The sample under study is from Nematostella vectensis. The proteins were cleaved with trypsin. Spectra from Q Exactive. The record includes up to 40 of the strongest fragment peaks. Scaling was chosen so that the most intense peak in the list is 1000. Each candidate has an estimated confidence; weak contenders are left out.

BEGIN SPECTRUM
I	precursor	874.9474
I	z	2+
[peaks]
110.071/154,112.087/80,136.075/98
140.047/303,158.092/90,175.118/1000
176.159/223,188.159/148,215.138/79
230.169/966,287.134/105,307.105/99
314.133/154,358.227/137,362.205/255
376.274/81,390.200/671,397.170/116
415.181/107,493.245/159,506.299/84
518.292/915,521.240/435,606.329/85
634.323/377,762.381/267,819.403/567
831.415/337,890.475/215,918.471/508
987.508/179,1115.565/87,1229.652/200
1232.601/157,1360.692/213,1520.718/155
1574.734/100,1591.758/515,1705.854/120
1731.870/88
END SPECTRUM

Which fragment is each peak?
{"175.118": "y1", "518.292": "y4", "831.415": "y7", "987.508": "y9", "1115.565": "y10", "390.200": "b1", "521.240": "b2", "634.323": "b3", "762.381": "b4", "819.403": "b5", "918.471": "b6", "158.092": "y1-NH3", "287.134": "y2-NH3", "362.205": "a1", "493.245": "a2", "606.329": "a3", "890.475": "a6", "215.138": "TL internal", "314.133": "PTD internal", "415.181": "PTDT internal", "112.087": "imm R-NH3", "230.169": "tag ion"}

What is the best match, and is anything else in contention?
(+229.16)-C(+57.02)MLQGVPTDTLER, probability 0.99

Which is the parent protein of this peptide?
Tudor domain-containing protein (NEMVEDRAFT_v1g245679, A7SJJ0), residues 2355 to 2367.